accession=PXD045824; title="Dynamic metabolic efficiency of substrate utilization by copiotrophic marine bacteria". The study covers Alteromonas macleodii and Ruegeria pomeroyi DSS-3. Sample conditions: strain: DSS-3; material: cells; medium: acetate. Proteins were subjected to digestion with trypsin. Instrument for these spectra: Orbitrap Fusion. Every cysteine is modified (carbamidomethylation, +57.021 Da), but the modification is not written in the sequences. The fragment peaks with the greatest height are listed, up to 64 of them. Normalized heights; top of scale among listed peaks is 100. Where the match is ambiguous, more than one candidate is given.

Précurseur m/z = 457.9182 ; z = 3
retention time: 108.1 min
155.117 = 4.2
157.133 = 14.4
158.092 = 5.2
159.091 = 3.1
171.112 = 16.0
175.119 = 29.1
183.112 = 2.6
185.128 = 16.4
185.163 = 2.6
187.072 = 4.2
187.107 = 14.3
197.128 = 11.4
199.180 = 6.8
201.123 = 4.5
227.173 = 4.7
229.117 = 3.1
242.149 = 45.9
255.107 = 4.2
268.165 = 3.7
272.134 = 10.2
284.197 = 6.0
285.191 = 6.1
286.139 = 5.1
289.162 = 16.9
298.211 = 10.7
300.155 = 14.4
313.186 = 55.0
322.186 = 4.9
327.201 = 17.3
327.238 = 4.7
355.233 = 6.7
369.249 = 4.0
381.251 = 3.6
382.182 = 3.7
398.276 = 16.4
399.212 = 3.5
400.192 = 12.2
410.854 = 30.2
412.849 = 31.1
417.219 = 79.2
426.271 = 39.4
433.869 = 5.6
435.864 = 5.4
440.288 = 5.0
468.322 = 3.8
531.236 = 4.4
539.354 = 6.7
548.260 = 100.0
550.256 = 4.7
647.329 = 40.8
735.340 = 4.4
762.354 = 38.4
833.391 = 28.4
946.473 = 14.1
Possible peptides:
* AAVAIIADVMQNR | almost certain
PTMs: none
Cleavages seen: 10 of 12
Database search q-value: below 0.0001
Annotated peaks:
y4 548.26
y3 417.22
b4 313.19
b3 242.15
y5 647.33
b5 426.27
y6 762.35
y1 175.12
y7 833.39
y2 289.16
internal AI 185.13
a5 398.28
internal AV 171.11
internal AI-CO 157.13
internal IAD 300.16
y8 946.47
y3-NH3 400.19
internal AII 298.21
y2-NH3 272.13
internal II-CO 199.18
b6 539.35
internal AVAI 355.23
a4 285.19
internal VAI 284.20
y1-NH3 158.09
internal ADV 286.14
internal II 227.17
y4-NH3 531.24
internal AD 187.07
internal AIIA 369.25
y3-H2O 399.21